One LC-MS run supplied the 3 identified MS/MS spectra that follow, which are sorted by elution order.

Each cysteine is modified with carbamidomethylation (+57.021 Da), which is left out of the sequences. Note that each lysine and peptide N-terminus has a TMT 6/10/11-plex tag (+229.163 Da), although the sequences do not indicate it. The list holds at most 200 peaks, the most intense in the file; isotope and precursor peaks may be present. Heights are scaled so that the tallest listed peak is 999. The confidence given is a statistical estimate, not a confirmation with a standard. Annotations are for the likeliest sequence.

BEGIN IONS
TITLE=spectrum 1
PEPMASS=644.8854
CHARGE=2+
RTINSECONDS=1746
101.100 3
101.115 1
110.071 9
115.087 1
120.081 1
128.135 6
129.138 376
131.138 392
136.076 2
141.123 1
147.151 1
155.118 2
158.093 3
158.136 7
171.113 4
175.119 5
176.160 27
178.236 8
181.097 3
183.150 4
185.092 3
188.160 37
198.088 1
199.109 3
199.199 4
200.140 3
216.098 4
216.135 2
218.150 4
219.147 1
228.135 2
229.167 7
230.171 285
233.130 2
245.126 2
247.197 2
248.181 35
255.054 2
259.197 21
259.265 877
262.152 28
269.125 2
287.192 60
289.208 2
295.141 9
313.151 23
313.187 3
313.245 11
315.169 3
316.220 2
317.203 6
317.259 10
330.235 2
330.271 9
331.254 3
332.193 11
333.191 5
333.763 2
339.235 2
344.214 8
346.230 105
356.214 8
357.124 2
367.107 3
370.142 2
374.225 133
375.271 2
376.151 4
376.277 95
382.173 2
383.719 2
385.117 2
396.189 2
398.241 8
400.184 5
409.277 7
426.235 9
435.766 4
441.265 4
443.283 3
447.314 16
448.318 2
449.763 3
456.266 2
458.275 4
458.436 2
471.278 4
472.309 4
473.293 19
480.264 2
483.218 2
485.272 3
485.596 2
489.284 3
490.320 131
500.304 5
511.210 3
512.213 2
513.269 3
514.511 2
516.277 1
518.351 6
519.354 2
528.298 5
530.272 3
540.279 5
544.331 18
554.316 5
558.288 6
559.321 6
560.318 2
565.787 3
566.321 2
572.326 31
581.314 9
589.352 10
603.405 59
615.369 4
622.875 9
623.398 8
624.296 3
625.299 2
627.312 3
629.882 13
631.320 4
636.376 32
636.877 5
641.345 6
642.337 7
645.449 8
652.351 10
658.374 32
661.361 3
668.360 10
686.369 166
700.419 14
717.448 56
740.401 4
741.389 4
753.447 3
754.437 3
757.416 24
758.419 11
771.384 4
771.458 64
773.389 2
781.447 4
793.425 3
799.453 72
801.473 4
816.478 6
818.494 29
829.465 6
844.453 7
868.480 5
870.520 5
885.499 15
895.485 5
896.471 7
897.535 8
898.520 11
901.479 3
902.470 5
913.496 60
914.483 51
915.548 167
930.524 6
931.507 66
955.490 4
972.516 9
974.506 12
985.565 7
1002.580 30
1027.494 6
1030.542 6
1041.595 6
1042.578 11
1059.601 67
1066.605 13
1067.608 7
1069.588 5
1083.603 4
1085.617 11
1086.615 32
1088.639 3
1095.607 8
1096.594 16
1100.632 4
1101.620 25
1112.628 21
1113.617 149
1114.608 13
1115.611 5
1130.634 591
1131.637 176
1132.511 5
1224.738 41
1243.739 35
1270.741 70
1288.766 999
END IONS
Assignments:
m/z 376.277: y1
m/z 490.320: y2
m/z 603.405: y3
m/z 717.448: y4
m/z 818.494: y5
m/z 915.548: y6
m/z 458.275: y6^2+
m/z 1002.580: y7
m/z 287.192: b1
m/z 374.225: b2
m/z 471.278: b3
m/z 572.326: b4
m/z 686.369: b5
m/z 799.453: b6
m/z 913.496: b7
m/z 472.309: y2-18
m/z 473.293: y2-17
m/z 700.419: y4-17
m/z 801.473: y5-17
m/z 897.535: y6-18
m/z 898.520: y6-17
m/z 449.763: y6-17^2+
m/z 356.214: b2-18
m/z 554.316: b4-18
m/z 668.360: b5-18
m/z 781.447: b6-18
m/z 895.485: b7-18
m/z 896.471: b7-17
m/z 259.197: a1
m/z 346.230: a2
m/z 443.283: a3
m/z 544.331: a4
m/z 658.374: a5
m/z 771.458: a6
m/z 885.499: a7
m/z 636.376: p-17^2+
m/z 1288.766: p
m/z 295.141: int PTN-18
m/z 313.151: int PTN
m/z 400.184: int SPTN
m/z 426.235: int PTNI
m/z 540.279: int PTNIN
m/z 230.171: whole tag
m/z 128.135: reporter ion
m/z 129.138: reporter ion
m/z 131.138: reporter ion
m/z 636.877: p-17^2+ isotope
Proposed peptide: GSPTNINK - 99%
Taxon: Bacillus subtilis
Order taken from the database: none

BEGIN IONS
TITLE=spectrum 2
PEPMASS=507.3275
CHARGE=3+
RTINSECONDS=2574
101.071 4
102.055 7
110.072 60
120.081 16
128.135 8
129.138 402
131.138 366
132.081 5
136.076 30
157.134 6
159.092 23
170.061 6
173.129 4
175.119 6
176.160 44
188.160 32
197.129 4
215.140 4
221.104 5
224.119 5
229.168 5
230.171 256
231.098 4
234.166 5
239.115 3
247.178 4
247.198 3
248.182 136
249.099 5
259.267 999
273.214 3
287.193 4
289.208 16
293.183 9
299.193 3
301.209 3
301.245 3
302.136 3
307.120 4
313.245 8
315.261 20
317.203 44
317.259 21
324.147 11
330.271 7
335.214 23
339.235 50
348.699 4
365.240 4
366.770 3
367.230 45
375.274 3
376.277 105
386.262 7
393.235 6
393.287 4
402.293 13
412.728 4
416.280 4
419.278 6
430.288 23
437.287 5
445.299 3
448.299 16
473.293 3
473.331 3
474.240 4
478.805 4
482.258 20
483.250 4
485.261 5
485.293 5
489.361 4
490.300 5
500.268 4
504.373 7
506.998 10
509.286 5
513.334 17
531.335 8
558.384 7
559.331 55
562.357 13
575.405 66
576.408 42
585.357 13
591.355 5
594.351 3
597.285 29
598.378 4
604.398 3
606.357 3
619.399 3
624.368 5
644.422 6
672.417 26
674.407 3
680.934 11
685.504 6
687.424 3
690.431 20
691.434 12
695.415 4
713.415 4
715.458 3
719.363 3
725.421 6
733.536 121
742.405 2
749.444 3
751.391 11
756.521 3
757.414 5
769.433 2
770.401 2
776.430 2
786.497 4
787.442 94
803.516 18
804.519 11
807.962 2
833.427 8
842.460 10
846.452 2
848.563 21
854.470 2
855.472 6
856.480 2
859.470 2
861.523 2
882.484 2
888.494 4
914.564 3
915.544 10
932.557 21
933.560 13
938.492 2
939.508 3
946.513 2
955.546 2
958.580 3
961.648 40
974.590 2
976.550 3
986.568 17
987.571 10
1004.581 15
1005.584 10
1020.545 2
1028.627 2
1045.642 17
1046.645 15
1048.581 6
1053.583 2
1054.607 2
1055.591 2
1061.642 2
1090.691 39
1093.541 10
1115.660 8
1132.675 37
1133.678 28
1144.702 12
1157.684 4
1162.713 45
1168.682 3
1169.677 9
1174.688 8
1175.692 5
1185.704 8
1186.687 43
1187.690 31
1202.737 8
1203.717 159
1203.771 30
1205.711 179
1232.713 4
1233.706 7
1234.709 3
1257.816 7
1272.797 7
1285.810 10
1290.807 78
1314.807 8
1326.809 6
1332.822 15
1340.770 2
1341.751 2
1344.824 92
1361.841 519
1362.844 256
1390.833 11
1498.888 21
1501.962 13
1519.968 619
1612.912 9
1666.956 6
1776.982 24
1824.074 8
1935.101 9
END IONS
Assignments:
m/z 376.277: y1
m/z 733.536: y2
m/z 848.563: y3
m/z 961.648: y4
m/z 1090.691: y5
m/z 1203.771: y6
m/z 317.203: b1
m/z 430.288: b2
m/z 559.331: b3
m/z 672.417: b4
m/z 787.442: b5
m/z 1144.702: b6
m/z 769.433: b5-18
m/z 289.208: a1
m/z 402.293: a2
m/z 531.335: a3
m/z 644.422: a4
m/z 1519.968: p
m/z 102.055: imm(E)
m/z 230.171: whole tag
m/z 128.135: reporter ion
m/z 129.138: reporter ion
m/z 131.138: reporter ion
Proposed peptide: SIEIDKK - 90%
Taxon: Bacillus subtilis
Order taken from the database: none

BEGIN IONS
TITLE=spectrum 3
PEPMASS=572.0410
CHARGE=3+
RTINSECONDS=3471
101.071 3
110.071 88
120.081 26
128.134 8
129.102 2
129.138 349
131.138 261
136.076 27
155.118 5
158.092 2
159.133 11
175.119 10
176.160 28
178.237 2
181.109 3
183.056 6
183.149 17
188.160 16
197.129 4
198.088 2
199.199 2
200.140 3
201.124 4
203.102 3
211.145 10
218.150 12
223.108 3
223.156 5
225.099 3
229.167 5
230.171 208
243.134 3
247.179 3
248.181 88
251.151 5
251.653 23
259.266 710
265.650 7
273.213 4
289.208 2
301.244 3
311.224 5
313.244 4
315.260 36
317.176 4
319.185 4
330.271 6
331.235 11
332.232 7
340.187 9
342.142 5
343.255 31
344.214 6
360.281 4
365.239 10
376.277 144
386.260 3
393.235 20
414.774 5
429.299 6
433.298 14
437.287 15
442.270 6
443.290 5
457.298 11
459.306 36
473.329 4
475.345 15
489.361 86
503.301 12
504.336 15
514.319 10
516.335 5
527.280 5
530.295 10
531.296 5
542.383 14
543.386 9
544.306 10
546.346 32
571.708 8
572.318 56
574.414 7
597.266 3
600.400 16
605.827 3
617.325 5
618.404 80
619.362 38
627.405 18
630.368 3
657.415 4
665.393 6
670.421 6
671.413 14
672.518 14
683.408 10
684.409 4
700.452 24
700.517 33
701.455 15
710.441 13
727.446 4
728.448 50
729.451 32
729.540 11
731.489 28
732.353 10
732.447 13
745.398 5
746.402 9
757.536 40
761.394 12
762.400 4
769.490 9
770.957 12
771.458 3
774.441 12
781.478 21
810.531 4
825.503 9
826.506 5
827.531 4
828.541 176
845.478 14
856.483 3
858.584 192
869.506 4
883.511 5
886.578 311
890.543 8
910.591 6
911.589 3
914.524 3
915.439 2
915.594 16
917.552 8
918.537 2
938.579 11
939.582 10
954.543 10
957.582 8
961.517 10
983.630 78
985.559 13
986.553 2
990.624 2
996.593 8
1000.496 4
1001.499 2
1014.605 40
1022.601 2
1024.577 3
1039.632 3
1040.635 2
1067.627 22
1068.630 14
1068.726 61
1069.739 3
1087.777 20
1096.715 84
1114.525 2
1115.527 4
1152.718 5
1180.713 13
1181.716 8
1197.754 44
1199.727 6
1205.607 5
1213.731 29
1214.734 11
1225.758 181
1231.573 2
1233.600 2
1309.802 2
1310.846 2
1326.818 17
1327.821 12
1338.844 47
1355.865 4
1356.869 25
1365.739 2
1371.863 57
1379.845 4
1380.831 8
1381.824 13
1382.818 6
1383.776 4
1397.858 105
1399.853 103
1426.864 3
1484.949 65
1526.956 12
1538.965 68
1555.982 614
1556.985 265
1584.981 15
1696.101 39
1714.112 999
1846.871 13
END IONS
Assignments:
m/z 376.277: y1
m/z 489.361: y2
m/z 618.404: y3
m/z 731.489: y4
m/z 828.541: y5
m/z 414.774: y5^2+
m/z 957.582: y6
m/z 1014.605: y7
m/z 1371.863: y8
m/z 343.255: b1
m/z 700.517: b2
m/z 757.536: b3
m/z 886.578: b4
m/z 983.630: b5
m/z 1096.715: b6
m/z 1225.758: b7
m/z 1338.844: b8
m/z 600.400: y3-18
m/z 810.531: y5-18
m/z 996.593: y7-18
m/z 315.260: a1
m/z 672.518: a2
m/z 729.540: a3
m/z 858.584: a4
m/z 1068.726: a6
m/z 1310.846: a8
m/z 1714.112: p
m/z 340.187: int EPL
m/z 230.171: whole tag
m/z 128.134: reporter ion
m/z 129.138: reporter ion
m/z 131.138: reporter ion
Proposed peptide: LKGEPLELK - 99%
Taxon: Bacillus subtilis
Order taken from the database: none

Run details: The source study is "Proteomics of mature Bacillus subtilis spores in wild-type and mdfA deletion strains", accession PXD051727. Sample source (organism): Bacillus subtilis PY79. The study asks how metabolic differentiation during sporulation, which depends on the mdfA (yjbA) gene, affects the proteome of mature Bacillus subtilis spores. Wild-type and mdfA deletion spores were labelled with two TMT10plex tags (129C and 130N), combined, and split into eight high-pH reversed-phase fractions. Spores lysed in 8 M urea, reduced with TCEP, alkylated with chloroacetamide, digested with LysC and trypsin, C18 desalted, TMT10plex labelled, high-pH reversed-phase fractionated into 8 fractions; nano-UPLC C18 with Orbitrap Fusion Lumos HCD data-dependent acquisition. Sample details: strain: PY79; material: mature spores; extract: high pH reversed-phase peptide fraction; fraction: 5. The protease here was trypsin.